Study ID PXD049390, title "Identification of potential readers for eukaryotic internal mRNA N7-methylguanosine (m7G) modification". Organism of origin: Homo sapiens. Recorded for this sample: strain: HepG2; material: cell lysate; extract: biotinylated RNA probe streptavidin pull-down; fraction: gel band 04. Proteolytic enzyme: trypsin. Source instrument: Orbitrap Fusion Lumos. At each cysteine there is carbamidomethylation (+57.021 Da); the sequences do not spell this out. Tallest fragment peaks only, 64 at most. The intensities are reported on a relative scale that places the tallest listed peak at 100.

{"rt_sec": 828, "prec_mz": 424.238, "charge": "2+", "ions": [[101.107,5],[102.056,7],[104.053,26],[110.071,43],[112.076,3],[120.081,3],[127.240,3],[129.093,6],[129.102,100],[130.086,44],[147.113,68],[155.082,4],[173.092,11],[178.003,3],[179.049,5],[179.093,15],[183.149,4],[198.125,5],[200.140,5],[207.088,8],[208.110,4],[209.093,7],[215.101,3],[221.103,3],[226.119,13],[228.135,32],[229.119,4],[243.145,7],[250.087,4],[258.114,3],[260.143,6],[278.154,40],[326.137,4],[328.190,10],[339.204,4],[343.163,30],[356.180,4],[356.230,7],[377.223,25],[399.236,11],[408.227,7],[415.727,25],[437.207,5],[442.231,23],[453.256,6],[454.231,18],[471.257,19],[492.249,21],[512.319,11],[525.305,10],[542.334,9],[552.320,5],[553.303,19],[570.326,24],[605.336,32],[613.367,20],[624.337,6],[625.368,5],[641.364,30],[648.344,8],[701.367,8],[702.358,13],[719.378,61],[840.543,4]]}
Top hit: KNLDVMK
Estimated confidence: near certain
Modified residues: none | Explained intensity: 72% | Source protein: Nucleolar protein 56 (NOP56, O00567) | Species: Homo sapiens | Neutral mass: 846.461 Da
Peak assignments: {"y1": 147.113, "y2": 278.154, "y3": 377.223, "y4": 492.249, "y5": 605.336, "y6": 719.378, "b2": 243.145, "b3": 356.230, "b4": 471.257, "b5": 570.326, "b6": 701.367, "y1-H2O": 129.102, "y1-NH3": 130.086, "y2-H2O": 260.143, "y6-NH3": 702.358, "b2-NH3": 226.119, "b3-NH3": 339.204, "b4-NH3": 454.231, "b5-H2O": 552.320, "b5-NH3": 553.303, "a1": 101.107, "a5": 542.334, "p-NH3++": 415.727, "int. NL-CO": 200.140, "int. DV": 215.101, "int. NL": 228.135, "int. LD": 229.119, "int. LDV": 328.190, "int. NLD": 343.163, "int. NLDV": 442.231, "immonium M": 104.053}